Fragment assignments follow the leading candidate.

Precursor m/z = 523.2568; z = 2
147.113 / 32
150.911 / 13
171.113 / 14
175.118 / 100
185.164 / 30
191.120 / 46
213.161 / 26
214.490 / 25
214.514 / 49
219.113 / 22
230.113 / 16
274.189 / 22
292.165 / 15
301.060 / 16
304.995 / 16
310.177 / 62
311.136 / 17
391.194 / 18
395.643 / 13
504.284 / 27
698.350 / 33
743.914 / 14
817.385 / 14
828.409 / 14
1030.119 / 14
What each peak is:
* 175.118 = y1
* 191.120 = a2
* 698.350 = y6
* 504.284 = y4
* 219.113 = b2
* 391.194 = y3
Proposed peptides:
* FAEGHLSER - 99%
Modified residues: none; Theoretical neutral mass: 1044.4989 Da; Backbone bonds with an ion: 5 of 8; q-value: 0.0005; Protein: Sensor histidine kinase MtrB (mtrB, P9WGK9); Residues: 251-259; Species: Mycobacterium tuberculosis; Neutral mass: 1044.499 Da; Stretches of unproven order: F1-A2, G4-H5, S7-E8

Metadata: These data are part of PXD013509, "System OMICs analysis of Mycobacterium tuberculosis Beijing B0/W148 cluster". Organism of origin: Mycobacterium tuberculosis. Recorded for this sample: material: cells; medium: Middlebrook 7H9 with OADC; extract: whole-cell lysate, in-gel trypsin digest. Proteolysis: trypsin. The measurements were made on Q Exactive.